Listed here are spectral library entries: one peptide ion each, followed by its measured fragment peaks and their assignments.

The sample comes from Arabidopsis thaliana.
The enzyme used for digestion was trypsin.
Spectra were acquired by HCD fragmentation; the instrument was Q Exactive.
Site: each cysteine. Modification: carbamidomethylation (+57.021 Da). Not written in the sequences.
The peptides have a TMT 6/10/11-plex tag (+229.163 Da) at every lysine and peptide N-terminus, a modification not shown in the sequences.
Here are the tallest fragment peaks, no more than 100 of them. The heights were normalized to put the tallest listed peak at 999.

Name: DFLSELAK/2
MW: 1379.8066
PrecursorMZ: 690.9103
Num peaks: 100
110.071 22
135.963 28
136.074 42
172.722 22
173.149 36
173.458 104
175.118 40
175.155 39
186.153 26
188.159 35
229.168 24
230.114 18
230.170 645 whole tag
247.196 24
248.180 61
273.211 85
288.201 21
330.167 23 int. LSE
344.195 18
345.196 597 b_1
375.275 23
376.275 473 y_1
406.175 19
434.259 30
447.312 387 y_2
464.270 198 a_2
473.331 43
491.269 29
492.265 433 b_2
547.345 46
560.396 341 y_3
577.353 128 a_3
593.356 19
594.341 38
604.353 19
605.350 427 b_3
612.432 22
619.346 25
661.385 38
664.387 39
667.907 38
671.434 18 y_4-H2O
672.437 20
674.371 50 b_4-H2O
675.910 22
676.398 23
681.409 23
681.903 175 p-H2O^2+
682.409 190 p-H2O^2+ isotope
703.406 42
716.429 29
718.361 20
718.854 20
729.379 45
758.462 22 y_5-H2O
775.446 35
776.471 597 y_5
782.525 30
793.430 116 a_5
803.413 88 b_5-H2O
820.431 32
821.425 540 b_5
863.452 33
864.450 34
866.481 66
867.473 26
874.446 23
879.506 18
880.490 19
882.521 20
889.557 308 y_6
891.479 32
906.513 72 a_6
913.503 31
933.516 23
934.507 438 b_6
936.504 20
959.481 25
979.567 27
1004.545 20
1005.546 257 b_7
1007.575 20
1022.557 33
1023.556 100
1025.544 21
1036.388 22
1036.625 353 y_7
1106.553 32
1134.642 25
1151.648 208
1188.655 19
1204.672 23
1205.683 83
1206.671 91
1208.674 54
1209.707 21
1222.357 19
1222.685 432
1223.688 999
1226.699 620
Posterior probability: 99%